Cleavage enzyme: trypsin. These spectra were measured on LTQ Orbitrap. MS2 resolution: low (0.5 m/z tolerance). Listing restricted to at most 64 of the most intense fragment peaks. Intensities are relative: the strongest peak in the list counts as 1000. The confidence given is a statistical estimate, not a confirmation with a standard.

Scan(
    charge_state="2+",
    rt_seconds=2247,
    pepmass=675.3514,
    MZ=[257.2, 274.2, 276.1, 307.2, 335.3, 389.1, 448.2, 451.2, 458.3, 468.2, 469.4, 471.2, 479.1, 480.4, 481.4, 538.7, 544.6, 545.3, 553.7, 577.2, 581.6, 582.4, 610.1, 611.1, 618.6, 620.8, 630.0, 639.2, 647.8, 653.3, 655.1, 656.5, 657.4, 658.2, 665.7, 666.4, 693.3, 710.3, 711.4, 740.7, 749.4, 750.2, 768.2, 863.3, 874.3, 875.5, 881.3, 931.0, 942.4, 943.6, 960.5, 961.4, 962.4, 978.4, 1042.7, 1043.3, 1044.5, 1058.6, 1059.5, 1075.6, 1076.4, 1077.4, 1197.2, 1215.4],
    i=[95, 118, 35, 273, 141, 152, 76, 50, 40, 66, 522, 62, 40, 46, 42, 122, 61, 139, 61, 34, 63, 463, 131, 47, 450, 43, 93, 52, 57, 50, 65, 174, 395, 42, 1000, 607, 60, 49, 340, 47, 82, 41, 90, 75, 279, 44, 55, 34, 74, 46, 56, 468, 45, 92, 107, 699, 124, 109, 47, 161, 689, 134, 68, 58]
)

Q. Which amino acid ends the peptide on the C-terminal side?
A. Lysine, written K.

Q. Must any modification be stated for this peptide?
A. Yes: carbamidomethylation on C2, a heavy SILAC label on R8 and a heavy SILAC label on K11.

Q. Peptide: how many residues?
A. Residue count: 11.

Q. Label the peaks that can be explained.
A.
274.2	b2
307.2	y3
389.1	b3
448.2	a4
451.2	y4-H2O
458.3	b4-H2O
469.4	y4
538.7	y9++
582.4	y5
618.6	y10++
639.2	b5
666.4	p-H2O++
693.3	y6-H2O
711.4	y6
768.2	b6
863.3	b7-H2O
874.3	y7
875.5	y7 isotope
881.3	b7
961.4	y8
962.4	y8 isotope
1043.3	b8
1044.5	b8 isotope
1058.6	y9-H2O
1076.4	y9
1077.4	y9 isotope

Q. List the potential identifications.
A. LC[Carbamidomethyl]DSYEIR[Label:13C(6)]PGK[Label:13C(6)]
Match probability: 0.99

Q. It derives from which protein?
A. Heterogeneous nuclear ribonucleoprotein Q (Hnrnpr, Q8VHM5), residues 225 to 235.

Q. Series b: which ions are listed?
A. b2, b3, b5, b6, b7 and b8.

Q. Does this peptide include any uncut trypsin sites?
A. Missed cleavages: none.

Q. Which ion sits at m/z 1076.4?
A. Ion y9 is the peak at m/z 1076.4: the last 9 residues (DSYEIRPGK), charge 1+.